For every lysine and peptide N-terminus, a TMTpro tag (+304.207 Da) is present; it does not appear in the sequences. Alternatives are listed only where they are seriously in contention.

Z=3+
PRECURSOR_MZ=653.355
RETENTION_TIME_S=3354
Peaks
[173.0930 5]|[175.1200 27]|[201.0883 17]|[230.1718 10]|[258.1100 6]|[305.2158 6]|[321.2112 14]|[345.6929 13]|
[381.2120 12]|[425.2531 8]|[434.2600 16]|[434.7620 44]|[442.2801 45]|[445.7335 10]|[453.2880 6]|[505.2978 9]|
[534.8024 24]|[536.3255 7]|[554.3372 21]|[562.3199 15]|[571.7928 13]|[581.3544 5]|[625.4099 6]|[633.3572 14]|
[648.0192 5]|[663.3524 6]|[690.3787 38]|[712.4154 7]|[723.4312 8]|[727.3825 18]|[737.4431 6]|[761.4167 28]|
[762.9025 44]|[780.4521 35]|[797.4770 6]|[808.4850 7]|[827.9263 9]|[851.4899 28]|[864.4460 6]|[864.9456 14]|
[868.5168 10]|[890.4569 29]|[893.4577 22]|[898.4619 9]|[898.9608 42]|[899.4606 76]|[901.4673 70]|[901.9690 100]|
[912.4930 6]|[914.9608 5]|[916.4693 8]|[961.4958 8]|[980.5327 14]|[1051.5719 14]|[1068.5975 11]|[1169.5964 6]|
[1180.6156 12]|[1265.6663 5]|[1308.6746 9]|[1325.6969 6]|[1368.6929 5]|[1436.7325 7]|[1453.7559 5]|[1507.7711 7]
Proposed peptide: EAGAGAEAEAGAARPLGR
Confidence: almost certain
Could also be: none
Modifications: only the fixed ones
Chemical formula: C75[13C]7H137N25[15N]2O28
Matched intensity: 53%
Protein: Nuclear protein localization protein 4 homolog (Nploc4, A0A991EQV5)
Organism: Mus musculus
Neutral mass: 1957.043 Da
Order not shown by the fragments: G11-R14, P15-G17
Fragment ions: 442.28 -> y4; 762.90 -> y17++; 434.76 -> y9++; 690.38 -> b5; 780.45 -> y8-NH3; 890.46 -> b7; 851.49 -> y9-NH3; 761.42 -> b6; 175.12 -> y1; 534.80 -> y11++; 727.38 -> y16++; 201.09 -> int. AE; 434.26 -> b1; 562.32 -> b3; 633.36 -> b4; 1051.57 -> y11-NH3; 980.53 -> y10-NH3; 1180.62 -> y12-NH3; 1068.60 -> y11; 868.52 -> y9; 1308.67 -> y14-NH3; 505.30 -> b2; 961.50 -> b8; 425.25 -> y4-NH3; 723.43 -> y7-NH3; 1436.73 -> y16-NH3; 1507.77 -> y17-NH3; 663.35 -> y14++; 305.22 -> intact tag; 258.11 -> int. GAE; 797.48 -> y8; 1325.70 -> y14; 581.35 -> y5-NH3; 173.09 -> int. AE-CO; 1453.76 -> y16

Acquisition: The sample was sourced from Mus musculus. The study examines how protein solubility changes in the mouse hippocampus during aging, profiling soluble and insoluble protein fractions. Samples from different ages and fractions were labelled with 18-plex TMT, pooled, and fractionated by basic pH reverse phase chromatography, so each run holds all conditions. Conditions of this sample: run type: fraction series; material: hippocampus; fraction: 20. Enzyme: trypsin. The instrument in this experiment was Orbitrap Exploris 480; ions were fragmented by HCD.